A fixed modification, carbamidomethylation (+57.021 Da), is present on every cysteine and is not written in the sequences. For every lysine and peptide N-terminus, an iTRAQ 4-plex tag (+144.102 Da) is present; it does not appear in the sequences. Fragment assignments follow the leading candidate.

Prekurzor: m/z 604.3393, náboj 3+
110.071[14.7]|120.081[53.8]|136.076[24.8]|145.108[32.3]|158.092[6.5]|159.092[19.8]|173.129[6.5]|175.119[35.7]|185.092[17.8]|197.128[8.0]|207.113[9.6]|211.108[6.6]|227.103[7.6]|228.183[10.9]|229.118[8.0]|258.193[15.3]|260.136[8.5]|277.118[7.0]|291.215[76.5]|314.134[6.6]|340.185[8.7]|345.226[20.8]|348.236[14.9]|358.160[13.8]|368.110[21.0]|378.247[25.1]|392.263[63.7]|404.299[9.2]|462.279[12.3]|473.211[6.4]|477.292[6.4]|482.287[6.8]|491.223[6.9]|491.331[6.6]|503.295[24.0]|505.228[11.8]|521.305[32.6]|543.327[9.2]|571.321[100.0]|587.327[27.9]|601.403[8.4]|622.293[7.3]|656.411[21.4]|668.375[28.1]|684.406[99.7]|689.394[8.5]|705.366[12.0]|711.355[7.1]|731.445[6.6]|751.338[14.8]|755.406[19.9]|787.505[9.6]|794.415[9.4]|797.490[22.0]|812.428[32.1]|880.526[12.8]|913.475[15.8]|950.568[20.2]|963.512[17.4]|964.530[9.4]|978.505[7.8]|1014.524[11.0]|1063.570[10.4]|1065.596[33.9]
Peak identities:
m/z 291.215: y1 +K
m/z 392.263: y2 +T
m/z 521.305: y3 +E
m/z 668.375: y4 +F
m/z 755.406: y5 +S
m/z 812.428: y6 +G
m/z 913.475: y7 +T
m/z 1014.524: y8 +T
m/z 258.193: b1 +L
m/z 345.226: b2 +S
m/z 571.321: b4 +PE
m/z 684.406: b5 +L
m/z 797.490: b6 +L
m/z 503.295: y3-18
m/z 794.415: y6-18
m/z 880.526: b7-18
m/z 543.327: a4
m/z 656.411: a5
m/z 185.092: SP internal
m/z 227.103: PE internal
m/z 277.118: FE internal
m/z 314.134: SPE internal
m/z 340.185: PEL internal
m/z 120.081: immonium F
m/z 145.108: intact tag
Top hit: LSPELLTTGSFETK (99%)
Mods: only the fixed ones
Formula: C76[13C]6H135N17[15N]2O26
Theoretical neutral mass: 1809.9968 Da
Precursor error: -0.4 ppm
Explained intensity: 60%
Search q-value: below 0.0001
Source protein: Hexokinase-2 (Hk2, O08528)
Taxon: Mus musculus
Precursor neutral mass: 1809.996 Da

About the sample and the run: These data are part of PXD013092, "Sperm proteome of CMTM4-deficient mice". Origin (species): Mus musculus. Sample details: material: sperm; itraq mix: Cmtm4 knockout and wild type. Digested with trypsin. The mass spectrometer used for acquisition was Q Exactive.